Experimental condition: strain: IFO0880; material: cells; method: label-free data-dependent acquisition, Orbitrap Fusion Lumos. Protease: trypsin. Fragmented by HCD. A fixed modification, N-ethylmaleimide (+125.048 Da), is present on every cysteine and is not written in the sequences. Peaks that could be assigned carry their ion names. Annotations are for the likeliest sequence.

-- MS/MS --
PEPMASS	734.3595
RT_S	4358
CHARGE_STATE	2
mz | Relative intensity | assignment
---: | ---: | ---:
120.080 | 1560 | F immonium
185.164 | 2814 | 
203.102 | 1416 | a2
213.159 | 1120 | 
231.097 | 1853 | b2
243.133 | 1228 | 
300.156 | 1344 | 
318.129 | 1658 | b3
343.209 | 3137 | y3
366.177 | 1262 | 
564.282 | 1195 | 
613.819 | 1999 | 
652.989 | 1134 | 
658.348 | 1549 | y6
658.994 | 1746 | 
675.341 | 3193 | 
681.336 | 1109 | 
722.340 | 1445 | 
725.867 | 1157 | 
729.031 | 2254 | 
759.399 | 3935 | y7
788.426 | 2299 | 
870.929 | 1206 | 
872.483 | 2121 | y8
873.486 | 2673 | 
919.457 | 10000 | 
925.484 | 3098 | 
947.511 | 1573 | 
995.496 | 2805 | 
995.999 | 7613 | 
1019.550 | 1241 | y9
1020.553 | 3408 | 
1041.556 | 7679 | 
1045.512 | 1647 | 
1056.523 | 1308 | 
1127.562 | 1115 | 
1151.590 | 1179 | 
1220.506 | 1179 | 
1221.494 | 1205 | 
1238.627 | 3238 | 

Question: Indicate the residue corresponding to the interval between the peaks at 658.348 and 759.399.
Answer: The peaks are 101.051 apart, matching threonine (T) with residue mass 101.048.

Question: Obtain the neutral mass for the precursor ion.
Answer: Computed: 1466.704 Da. Method: (m/z − 1.00728) × 2.

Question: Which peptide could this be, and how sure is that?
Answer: {"TESMFLTSLDPAR": "near certain"}

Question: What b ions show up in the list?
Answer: b2 and b3.

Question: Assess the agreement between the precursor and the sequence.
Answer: By calculation the m/z is 734.3610, which means an error of -2.1 ppm.

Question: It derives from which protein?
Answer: Ribosome biogenesis protein Noc4 (Rt10032_c03g1566, A0A511KB29, Rhodotorula toruloides), residues 172 to 184; it is shared, with other genes numbering 2.

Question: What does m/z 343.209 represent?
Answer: The signal at m/z 343.209 corresponds to y3, namely the last 3 residues (PAR), charge 1+.